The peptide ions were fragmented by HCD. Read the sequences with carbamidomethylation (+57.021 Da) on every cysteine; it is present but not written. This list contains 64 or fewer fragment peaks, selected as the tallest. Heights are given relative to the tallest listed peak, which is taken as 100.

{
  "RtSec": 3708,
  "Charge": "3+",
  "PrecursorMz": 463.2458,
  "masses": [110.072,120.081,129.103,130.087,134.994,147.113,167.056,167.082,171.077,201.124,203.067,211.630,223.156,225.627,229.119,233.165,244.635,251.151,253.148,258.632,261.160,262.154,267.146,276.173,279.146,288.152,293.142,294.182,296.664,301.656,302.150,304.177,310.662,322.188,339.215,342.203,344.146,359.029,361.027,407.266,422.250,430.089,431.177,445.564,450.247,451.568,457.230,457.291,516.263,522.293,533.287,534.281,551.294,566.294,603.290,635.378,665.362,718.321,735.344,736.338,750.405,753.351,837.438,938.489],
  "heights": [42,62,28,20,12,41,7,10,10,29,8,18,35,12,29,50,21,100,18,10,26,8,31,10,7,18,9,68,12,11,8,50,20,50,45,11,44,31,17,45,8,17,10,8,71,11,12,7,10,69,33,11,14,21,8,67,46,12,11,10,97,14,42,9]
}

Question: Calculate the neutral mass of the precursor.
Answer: Subtract 1.00728 from the m/z and multiply the result by 3: 1386.716 Da.

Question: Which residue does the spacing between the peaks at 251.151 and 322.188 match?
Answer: Subtraction gives 71.037, which matches the residue mass of alanine (A) (71.037).

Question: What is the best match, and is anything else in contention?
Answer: HLAQTSDLDLFK [0.99]

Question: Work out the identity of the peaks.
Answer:
ion	m/z
y1	147.113
y2	294.182
y3	407.266
y4	522.293
y5	635.378
y6	750.405
y7	837.438
y8	938.489
b2	251.151
b3	322.188
b4	450.247
b4++	225.627
b5	551.294
b7	753.351
y1-H2O	129.103
y1-NH3	130.087
y2-H2O	276.173
b3-H2O	304.177
b5-H2O	533.287
b5-H2O++	267.146
b6-H2O++	310.662
b7-H2O	735.344
a2	223.156
a4	422.250
internal DL-CO	201.124
internal SD	203.067
internal DL	229.119
internal LF-CO	233.165
internal LF	261.160
internal LDL	342.203
internal DLD	344.146
internal SDLD	431.177
internal DLDL	457.230
immonium H	110.072
immonium F	120.081